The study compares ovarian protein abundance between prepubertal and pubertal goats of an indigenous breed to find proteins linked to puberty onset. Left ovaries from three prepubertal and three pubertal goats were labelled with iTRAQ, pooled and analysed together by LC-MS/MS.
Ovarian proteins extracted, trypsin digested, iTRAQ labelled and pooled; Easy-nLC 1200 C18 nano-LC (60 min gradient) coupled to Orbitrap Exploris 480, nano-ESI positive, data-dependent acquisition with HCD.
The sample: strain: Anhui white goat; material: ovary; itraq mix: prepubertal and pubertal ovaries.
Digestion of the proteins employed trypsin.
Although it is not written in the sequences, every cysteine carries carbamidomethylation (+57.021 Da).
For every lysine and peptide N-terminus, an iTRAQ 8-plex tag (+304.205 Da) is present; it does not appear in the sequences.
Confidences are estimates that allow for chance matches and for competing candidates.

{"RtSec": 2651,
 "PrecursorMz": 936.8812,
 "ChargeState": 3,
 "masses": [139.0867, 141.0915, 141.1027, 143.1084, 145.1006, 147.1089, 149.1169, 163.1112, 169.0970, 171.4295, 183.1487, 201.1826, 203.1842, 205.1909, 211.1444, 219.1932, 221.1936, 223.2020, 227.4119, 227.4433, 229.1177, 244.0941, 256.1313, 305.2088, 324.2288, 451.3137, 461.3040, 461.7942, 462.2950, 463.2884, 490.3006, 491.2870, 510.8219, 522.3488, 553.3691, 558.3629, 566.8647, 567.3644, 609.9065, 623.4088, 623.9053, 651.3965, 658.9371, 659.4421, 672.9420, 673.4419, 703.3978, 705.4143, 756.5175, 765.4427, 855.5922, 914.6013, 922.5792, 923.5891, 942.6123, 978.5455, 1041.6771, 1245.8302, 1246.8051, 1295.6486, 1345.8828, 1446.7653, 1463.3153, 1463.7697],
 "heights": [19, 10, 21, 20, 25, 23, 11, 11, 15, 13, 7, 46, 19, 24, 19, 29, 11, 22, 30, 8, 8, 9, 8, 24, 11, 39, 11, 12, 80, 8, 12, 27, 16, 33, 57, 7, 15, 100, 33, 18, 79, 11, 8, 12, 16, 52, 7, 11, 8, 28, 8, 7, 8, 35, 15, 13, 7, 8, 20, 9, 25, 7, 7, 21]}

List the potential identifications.
WKPLLVPASTENVNEAK
Match confidence: 99%

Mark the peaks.
- PA-CO internal, 141.1027
- PA internal, 169.0970
- PL-CO internal, 183.1487
- PL internal, 211.1444
- cleaved tag, 305.2088
- PLL internal, 324.2288
- y1, 451.3137
- b2++, 462.2950
- a1, 463.2884
- b1, 491.2870
- b3++, 510.8219
- y2, 522.3488
- b4-H2O++, 558.3629
- b4++, 567.3644
- b5++, 623.9053
- y3, 651.3965
- b6++, 673.4419
- y4, 765.4427
- b2, 923.5891
- y6, 978.5455
- b5, 1246.8051
- y9, 1295.6486
- b6, 1345.8828
- y11, 1463.7697

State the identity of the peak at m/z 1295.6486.
The peak at m/z 1295.6486 is assigned to y9, which represents the last 9 residues (STENVNEAK), charge 1+.

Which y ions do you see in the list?
y1, y2, y3, y4, y6, y9 and y11.

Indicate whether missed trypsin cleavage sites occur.
No, none.